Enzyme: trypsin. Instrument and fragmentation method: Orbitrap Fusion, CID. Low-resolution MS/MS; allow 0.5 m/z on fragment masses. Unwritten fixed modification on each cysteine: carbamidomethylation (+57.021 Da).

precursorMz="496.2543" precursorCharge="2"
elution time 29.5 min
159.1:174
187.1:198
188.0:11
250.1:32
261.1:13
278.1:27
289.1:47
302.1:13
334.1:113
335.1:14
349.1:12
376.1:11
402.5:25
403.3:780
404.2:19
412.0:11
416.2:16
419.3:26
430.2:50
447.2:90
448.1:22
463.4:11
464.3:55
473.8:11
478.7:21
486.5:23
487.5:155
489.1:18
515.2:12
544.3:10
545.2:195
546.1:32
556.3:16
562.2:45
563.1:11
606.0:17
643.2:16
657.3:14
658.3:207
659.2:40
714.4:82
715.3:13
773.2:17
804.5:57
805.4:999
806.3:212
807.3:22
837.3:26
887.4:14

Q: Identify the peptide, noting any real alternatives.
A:
  SVFLDQM[Oxidation]K[Label:13C(6)15N(2)] 99%

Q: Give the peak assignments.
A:
mz,ion
159.1,a2
187.1,b2
302.1,y2
334.1,b3
403.3,y6 2+
419.3,a4
430.2,y3
447.2,b4
448.1,b4 isotope
487.5,precursor-H2O 2+
545.2,y4
546.1,y4 isotope
562.2,b5
563.1,b5 isotope
658.3,y5
659.2,y5 isotope
805.4,y6
806.3,y6 isotope
837.3,b7

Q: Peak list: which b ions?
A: b2, b3, b4, b5 and b7.

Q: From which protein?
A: eIF5-mimic protein 1 (BZW2, Q9Y6E2), residues 392 to 399.